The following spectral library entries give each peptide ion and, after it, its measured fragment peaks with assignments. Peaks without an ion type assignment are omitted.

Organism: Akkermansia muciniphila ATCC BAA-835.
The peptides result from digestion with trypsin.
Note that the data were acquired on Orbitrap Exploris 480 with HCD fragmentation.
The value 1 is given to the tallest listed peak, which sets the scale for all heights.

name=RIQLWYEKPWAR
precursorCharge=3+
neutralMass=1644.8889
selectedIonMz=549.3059
#1 102.055 | 0.061 E immonium
#2 136.076 | 0.231 Y immonium
#3 159.092 | 0.239 W immonium
#4 175.119 | 0.091 y1+
#5 265.148 | 0.141 y4++
#6 284.139 | 0.038 internal PW
#7 293.114 | 0.023 internal YE
#8 329.194 | 0.065 y5++
#9 349.210 | 0.040 b5++
#10 398.251 | 0.098 b3+
#11 432.235 | 0.096 y3+
#12 475.251 | 0.042 y7++
#13 483.340 | 0.103 a4+
#14 511.336 | 0.285 b4+
#15 529.288 | 1.000 y4+
#16 541.316 | 0.040 internal IQLW
#17 543.302 | 0.041 precursor-H2O+++
#18 543.628 | 0.047 precursor-NH3+++
#19 657.384 | 0.205 y5+
#20 669.419 | 0.089 a5+
#21 697.414 | 0.345 b5+
#22 786.426 | 0.224 y6+
#23 832.483 | 0.086 a6+
#24 860.481 | 0.190 b6+
#25 949.489 | 0.188 y7+
#26 961.522 | 0.124 a7+
#27 989.521 | 0.275 b7+
#28 1117.615 | 0.072 b8+
#29 1135.568 | 0.028 y8+
END
Estimated confidence: 0.99

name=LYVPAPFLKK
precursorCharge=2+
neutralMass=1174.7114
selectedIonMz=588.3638
#1 129.102 | 0.157 y1-H2O+
#2 130.086 | 0.066 y1-NH3+
#3 136.076 | 0.157 Y immonium
#4 147.113 | 0.107 y1+
#5 169.097 | 0.055 internal PA
#6 169.133 | 0.040 internal VP-CO
#7 197.128 | 0.071 internal VP
#8 242.185 | 0.045 internal LK
#9 245.128 | 0.043 internal PF
#10 249.160 | 0.596 a2+
#11 277.155 | 0.842 b2+
#12 358.214 | 0.083 b3-H2O+
#13 376.225 | 0.042 b3+
#14 400.756 | 0.198 y7++
#15 413.217 | 0.057 internal PAPF
#16 450.292 | 0.067 y8++
#17 486.308 | 0.066 internal PFLK
#18 526.305 | 0.108 b5-H2O+
#19 632.414 | 0.299 y5+
#20 654.401 | 0.066 internal PAPFLK
#21 703.455 | 0.065 y6+
#22 800.504 | 1.000 y7+
#23 899.574 | 0.195 y8+
END
Estimated confidence: 0.99